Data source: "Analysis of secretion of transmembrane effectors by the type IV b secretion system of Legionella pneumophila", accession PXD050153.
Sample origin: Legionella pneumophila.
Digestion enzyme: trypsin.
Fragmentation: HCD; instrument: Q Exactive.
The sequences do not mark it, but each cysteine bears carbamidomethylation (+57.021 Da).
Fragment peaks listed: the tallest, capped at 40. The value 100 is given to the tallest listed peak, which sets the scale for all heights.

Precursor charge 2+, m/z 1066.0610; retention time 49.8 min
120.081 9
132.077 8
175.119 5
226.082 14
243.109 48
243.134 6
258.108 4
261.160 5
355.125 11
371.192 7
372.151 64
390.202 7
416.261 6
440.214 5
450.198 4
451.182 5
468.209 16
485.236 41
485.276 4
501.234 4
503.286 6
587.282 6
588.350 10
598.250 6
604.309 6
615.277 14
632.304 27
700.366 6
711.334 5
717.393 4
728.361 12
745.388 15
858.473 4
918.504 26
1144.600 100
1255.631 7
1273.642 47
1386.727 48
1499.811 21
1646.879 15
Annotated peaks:
y1 +R: 175.119
y3 +QL: 416.261
y7: 918.504
y9 +PE: 1144.600
y10 +E: 1273.642
y11 +I: 1386.727
y12 +I: 1499.811
y13 +F: 1646.879
b2 +NQ: 243.109
b3 +E: 372.151
b4 +L: 485.236
b5 +F: 632.304
b6 +I: 745.388
b7 +I: 858.473
y10-H2O: 1255.631
b2-NH3: 226.082
b3-NH3: 355.125
b4-NH3: 468.209
b5-NH3: 615.277
b6-NH3: 728.361
a5: 604.309
a6: 717.393
EL internal: 243.134
QE internal: 258.108
LF internal: 261.160
QEL internal: 371.192
ELF internal: 390.202
ELFI internal: 503.286
immonium F: 120.081
Candidate peptides:
1) NQELFIIEPEPYLEQLR (prob. 99%)
Mods: none; Observed mass: 2130.107 Da; Residues whose order the peaks leave open: N1-Q2, P9-E10, P11-E14, Q15-L16